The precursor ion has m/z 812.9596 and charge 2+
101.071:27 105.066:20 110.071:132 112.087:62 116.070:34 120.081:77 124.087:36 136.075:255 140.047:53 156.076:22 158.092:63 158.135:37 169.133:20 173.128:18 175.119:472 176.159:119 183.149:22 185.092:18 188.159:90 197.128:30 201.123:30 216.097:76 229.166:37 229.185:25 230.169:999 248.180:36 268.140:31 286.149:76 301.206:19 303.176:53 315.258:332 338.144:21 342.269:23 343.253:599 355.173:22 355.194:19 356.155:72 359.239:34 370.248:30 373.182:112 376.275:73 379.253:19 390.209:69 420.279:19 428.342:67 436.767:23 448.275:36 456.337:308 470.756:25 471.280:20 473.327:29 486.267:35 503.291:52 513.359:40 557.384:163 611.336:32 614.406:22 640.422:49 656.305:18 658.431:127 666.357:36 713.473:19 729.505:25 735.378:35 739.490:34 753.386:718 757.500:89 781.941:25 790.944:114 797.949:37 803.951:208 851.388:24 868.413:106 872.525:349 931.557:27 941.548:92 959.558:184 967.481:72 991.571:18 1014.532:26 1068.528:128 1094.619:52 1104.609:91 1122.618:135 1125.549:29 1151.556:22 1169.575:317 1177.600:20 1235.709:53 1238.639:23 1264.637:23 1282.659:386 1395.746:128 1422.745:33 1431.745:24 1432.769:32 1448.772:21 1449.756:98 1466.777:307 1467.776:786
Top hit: (+229.16)-LLTTVDSYISQR, probability 0.99
Elemental formula: C69[13C]4H122N17[15N]O23 | Calculated monoisotopic mass: 1623.9035 Da | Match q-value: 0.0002 | From protein: Nuclear cap-binding protein subunit 1 (NEMVEDRAFT_v1g193215, A7ST09) | Organism: Nematostella vectensis | Neutral mass: 1623.905 Da | Residues whose order the peaks leave open: none
What each peak is:
mz,ion
230.169,whole tag
753.386,y6+
343.253,b1+
175.119,y1+
1282.659,y11+
872.525,b6+
315.258,a1+
1169.575,y10+
456.337,b2+
136.075,Y immonium
803.951,precursor-H2O++
959.558,b7+
557.384,b3+
1122.618,b8+
1068.528,y9+
658.431,b4+
373.182,y3-NH3+
868.413,y7+
941.548,b7-H2O+
1104.609,b8-H2O+
757.500,b5+
216.097,internal-SQ
286.149,y2-NH3+
967.481,y8+
390.209,y3+
428.342,a2+
158.092,y1-NH3+
112.087,R-NH3 immonium
1235.709,b9+
303.176,y2+
1094.619,a8+
503.291,y4+
640.422,b4-H2O+
666.357,y5+
486.267,y4-NH3+
735.378,y6-H2O+
739.490,b5-H2O+
201.123,internal-TV
931.557,a7+
101.071,Q immonium
729.505,a5+
851.388,y7-NH3+
1264.637,y11-H2O+
1151.556,y10-H2O+
173.128,internal-TV-CO

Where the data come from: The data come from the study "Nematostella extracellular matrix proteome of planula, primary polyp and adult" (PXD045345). The material is from Nematostella vectensis. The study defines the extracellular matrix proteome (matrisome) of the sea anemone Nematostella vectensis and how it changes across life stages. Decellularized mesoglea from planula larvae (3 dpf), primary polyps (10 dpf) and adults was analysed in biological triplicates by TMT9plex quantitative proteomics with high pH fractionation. Experimental condition: material: decellularized mesoglea (extracellular matrix). Digestion enzyme: trypsin. Tandem mass spectra were obtained on Q Exactive.